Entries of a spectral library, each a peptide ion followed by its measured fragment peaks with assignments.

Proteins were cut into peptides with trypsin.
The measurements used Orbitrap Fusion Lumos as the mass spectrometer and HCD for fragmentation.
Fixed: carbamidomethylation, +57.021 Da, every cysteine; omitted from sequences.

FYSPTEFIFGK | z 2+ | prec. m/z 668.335
283.15=9999 a2
136.08=8368 Imm-Y
120.08=7621 Imm-F
229.09=5000
342.18=3078
1025.53=3003 y9
311.14=2802 b2
938.50=2600 y8
768.40=2546
129.10=2502 y1-H2O
351.20=2097 y3
173.13=1965
212.07=1835
655.32=1684
469.75=1629 y8++
147.11=1423 y1
1128.55=1421
204.13=1409 y2
201.12=1369
184.07=1291
526.28=1240
841.45=1199 y7
308.13=1160
504.27=1155 y9-H2O++
475.22=1152 internal PTEF
199.18=1105
464.29=1054 y4
611.36=1054 y5
171.15=1052
881.49=1010
1041.52=958
740.40=926 y6
562.25=916
909.51=893
398.17=875 b3
104.05=869
193.10=839
195.04=839
675.34=815
251.10=815 internal YS
325.15=798
725.39=795
175.12=768
649.33=768
130.09=727 y1-NH3
895.40=709
636.26=707
110.07=701
157.10=701 internal SP-CO
244.17=699
588.30=684 internal PTEFI
297.16=680
403.20=649
735.33=644
521.23=634
185.09=627 internal SP
290.11=587
455.24=569
838.47=546
328.15=531 internal PTE
200.14=529
185.17=516
159.09=509
890.48=507
Confidence: very high

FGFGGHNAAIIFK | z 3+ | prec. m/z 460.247
120.08=9999 Imm-F
429.09=3896
359.03=3342
129.10=2357 y1-H2O
147.11=1831 y1
149.05=1656
341.02=1650
221.08=1600
136.08=1599
294.18=1442 y2
225.04=1332
130.09=1050 y1-NH3
177.10=995 a2
616.33=989 y12++
299.06=977
143.12=908
239.10=809
295.10=778
110.07=769 Imm-H
445.12=726
173.13=712
514.29=709 y10++
157.13=631
205.10=611 b2
201.12=574
281.05=568
260.20=559
825.40=535
175.12=503
197.13=502
369.12=493
167.06=486
187.11=485
605.29=476
434.29=474
199.18=429
587.82=426 y11++
187.14=415
235.11=390
776.47=389 y7
767.42=374
233.17=368
855.47=363
159.09=355
407.27=346 y3
457.27=334 y8++
185.13=331
222.09=331
102.06=297
185.17=293
938.48=288
159.11=275
226.04=266
712.32=257
768.38=256
215.14=255
200.14=250
251.10=242
183.11=241
355.07=240
227.02=229
213.09=225
276.17=222 y2-H2O
171.11=218
Confidence: very high